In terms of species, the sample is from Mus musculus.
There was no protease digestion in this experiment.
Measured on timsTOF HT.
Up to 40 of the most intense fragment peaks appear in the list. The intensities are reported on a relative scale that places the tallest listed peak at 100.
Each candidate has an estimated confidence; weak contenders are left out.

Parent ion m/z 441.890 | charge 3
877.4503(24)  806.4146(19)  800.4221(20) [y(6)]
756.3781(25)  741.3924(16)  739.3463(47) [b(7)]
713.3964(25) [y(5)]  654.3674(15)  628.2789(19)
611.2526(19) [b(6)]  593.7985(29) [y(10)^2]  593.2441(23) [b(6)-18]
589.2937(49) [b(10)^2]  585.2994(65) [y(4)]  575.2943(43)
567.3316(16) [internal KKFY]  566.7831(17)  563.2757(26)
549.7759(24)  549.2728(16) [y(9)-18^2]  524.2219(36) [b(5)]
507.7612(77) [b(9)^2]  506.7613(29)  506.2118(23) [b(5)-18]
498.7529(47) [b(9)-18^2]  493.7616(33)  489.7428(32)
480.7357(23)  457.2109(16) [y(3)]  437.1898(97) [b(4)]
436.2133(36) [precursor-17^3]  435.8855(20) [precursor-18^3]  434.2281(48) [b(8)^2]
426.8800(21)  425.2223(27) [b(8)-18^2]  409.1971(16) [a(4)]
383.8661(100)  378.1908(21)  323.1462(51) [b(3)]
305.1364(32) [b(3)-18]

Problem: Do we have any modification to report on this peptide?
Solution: Negative.

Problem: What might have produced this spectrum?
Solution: HANNSSKKFYQ, probability 99%

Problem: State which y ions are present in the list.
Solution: y3, y4, y5, y6 and y10.

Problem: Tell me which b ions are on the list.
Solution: b3, b4, b5, b6, b7, b8, b9 and b10.

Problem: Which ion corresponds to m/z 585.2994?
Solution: The identity of the m/z 585.2994 peak is y(4): the last 4 residues (KFYQ), charge 1+.

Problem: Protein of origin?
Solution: Trifunctional enzyme subunit alpha, mitochondrial (Hadha, Q8BMS1), residues 753 to 763.